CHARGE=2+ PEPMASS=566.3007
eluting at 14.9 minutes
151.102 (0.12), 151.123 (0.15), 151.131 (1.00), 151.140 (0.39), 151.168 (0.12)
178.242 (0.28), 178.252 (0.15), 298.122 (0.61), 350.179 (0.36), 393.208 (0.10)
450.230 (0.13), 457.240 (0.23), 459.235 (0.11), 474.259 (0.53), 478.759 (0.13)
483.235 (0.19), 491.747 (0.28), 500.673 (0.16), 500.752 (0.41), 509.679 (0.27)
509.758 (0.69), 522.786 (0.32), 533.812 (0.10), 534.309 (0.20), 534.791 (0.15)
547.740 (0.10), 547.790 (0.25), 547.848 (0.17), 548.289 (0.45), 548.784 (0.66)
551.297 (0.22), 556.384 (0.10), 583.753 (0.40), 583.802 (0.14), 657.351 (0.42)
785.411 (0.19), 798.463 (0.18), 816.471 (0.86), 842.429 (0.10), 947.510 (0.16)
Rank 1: SPMGRKQGGTL
Assignment confidence: confident, 99%
Competing matches: none
PTMs: none
Chemical formula: C46H82N16O15S
Calculated mass: 1130.5866 Da
Mass error: +0.2 ppm
Intensity explained: 39%
Bonds covered: 8 of 10
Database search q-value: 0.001
Protein match: Inhibitor of nuclear factor kappa-B kinase subunit beta (IKBKB, O14920)
Residues: 550-560
Species: Homo sapiens
Neutral mass: 1130.587 Da
Annotation:
y8+	816.471
y9+	947.510
y9++	474.259
y10++	522.786
b6+	657.351
b7+	785.411
b7++	393.208
b8+	842.429
b9++	450.230
b10++	500.752
y5-H2O+	457.240
y8-H2O+	798.463
b3-H2O+	298.122
b10-H2O++	491.747

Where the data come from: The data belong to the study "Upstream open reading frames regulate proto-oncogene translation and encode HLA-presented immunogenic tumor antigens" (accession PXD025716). The sample derives from Homo sapiens. The sample: material: CD34-enriched hematopoietic progenitor cells from mobilized blood; clinical group: benign (no hematological malignancy); extract: HLA class I peptides (W6/32 immunoaffinity); method: nano-LC-MS/MS, Orbitrap Fusion Lumos, CID, positive. Proteolytic digestion was not part of the sample preparation. Fragmentation: CID.